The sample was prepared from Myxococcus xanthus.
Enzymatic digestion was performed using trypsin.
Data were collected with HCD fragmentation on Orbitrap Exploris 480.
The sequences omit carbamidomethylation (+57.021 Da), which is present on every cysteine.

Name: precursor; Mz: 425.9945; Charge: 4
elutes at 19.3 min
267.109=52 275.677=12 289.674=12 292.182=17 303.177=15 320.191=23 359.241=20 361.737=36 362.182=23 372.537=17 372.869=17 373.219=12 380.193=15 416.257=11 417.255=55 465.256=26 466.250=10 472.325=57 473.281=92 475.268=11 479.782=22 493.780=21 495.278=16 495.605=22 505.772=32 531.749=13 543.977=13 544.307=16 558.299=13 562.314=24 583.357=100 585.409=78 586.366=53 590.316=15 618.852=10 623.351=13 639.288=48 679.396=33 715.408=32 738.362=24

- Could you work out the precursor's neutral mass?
  That works out to 1699.949 Da: (m/z − 1.00728) × 4.

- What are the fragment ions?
  303.177: y2 +QR | 416.257: y3 +L | 473.281: y4 +G | 586.366: y5 +I | 715.408: y6 +E | 505.772: y9 2+ +GTH | 562.314: y10 2+ +I | 618.852: y11 2+ +L | 543.977: y14 3+ +KQH | 465.256: b4 | 289.674: b5 2+ +L | 493.780: b9 2+ | 558.299: b10 2+ +E | 372.537: b10 3+ | 362.182: HEI-H2O internal | 380.193: HEI internal | 372.869: b10 3+ isotope | 544.307: y14 3+ isotope

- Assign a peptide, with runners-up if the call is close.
  #1 AKQHLIGTHEIGLQR 0.99

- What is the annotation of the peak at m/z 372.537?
  m/z 372.537 is b10 3+: the first 10 residues (AKQHLIGTHE), charge 3+.

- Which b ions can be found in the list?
  b4, b5, b9 and b10.